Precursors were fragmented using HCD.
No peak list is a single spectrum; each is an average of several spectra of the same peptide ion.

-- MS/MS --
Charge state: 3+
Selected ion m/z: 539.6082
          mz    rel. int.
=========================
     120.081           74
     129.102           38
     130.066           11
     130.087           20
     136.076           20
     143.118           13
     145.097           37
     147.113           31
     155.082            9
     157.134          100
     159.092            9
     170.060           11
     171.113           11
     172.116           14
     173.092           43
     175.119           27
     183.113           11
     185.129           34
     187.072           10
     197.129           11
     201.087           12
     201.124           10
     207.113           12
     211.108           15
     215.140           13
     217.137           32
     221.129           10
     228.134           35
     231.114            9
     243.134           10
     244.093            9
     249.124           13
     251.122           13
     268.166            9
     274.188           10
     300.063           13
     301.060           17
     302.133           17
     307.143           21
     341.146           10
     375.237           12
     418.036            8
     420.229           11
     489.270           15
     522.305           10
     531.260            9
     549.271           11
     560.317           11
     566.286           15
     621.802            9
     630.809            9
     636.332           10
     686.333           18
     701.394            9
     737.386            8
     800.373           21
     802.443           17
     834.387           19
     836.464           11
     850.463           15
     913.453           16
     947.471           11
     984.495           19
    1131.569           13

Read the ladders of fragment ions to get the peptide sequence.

Given a precursor m/z of 539.6082 and a charge of 3+, the neutral mass equals 1615.803 Da.

Series: y; read from: C-terminus; start: water plus a proton (19.018):
y1 147.113: +128.095 = K
y? 307.143: +160.030 = a mass that would fit C + G
y? 420.229: +113.086 = L/I
y? 549.271: +129.042 = E
y? 686.333: +137.062 = H
y? 800.373: +114.040 = N
y? 913.453: +113.080 = L/I
y? 984.495: +71.042 = A
y? 1131.569: +147.074 = F
Beyond the last y ion, up to the whole peptide (MH+): 485.24 = a stretch of undetermined residues

Reading, N- to C-terminus: {485.24}FALNHEL{160.030}K (unresolved stretches are given as masses). Each L may be isoleucine.

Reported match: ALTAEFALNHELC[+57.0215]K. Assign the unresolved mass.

Gap 485.24 -> ALTAE (485.249)
Gap 160.030 -> C[+57.0215] (160.031)
The whole peptide comes to 1615.803 Da, against 1615.803 measured.

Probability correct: 99%
Peak assignments:
immonium F 120.081
y1-H2O 129.102
y1-NH3 130.087
y1 147.113
a2 157.134
b2 185.129
b3-H2O 268.166
int. TAE 302.133
y2 307.143
y3 420.229
y4-H2O 531.260
y4 549.271
y9++ 566.286
y10-H2O++ 621.802
y10++ 630.809
y5 686.333
y6 800.373
y7 913.453
y8 984.495
y9 1131.569